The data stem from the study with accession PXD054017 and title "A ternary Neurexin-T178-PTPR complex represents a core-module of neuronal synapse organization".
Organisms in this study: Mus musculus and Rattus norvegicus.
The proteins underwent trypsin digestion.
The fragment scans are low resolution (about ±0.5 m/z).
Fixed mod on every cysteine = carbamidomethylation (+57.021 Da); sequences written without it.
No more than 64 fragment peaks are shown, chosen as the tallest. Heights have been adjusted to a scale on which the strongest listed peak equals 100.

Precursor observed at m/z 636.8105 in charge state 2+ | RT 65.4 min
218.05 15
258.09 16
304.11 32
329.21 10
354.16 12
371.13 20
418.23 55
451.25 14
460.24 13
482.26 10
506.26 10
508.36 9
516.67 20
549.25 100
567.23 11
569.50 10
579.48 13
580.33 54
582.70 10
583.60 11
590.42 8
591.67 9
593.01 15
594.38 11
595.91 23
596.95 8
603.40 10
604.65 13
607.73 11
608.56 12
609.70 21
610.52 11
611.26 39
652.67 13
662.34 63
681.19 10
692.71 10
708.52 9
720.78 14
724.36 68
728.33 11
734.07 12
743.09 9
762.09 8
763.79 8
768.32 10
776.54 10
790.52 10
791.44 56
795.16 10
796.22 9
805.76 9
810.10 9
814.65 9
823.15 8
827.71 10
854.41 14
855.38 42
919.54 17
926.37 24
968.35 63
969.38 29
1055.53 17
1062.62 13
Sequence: [Gln->pyro-Glu]-QEIQELMAEAK, probability 99%
PTMs: cyclisation to pyroglutamate on the N-terminus | Calculated mass: 1271.6068 Da | Mass error: -0.2 ppm | Backbone bonds with an ion: 7 of 10 | Neutral mass: 1271.606 Da
Peak labels:
mz,ion
218.05,y2
418.23,y4
549.25,y5
662.34,y6
791.44,y7
919.54,y8
460.24,y8^2
354.16,b3
482.26,b4
611.26,b5
724.36,b6
855.38,b7
926.37,b8
1055.53,b9
329.21,y3-18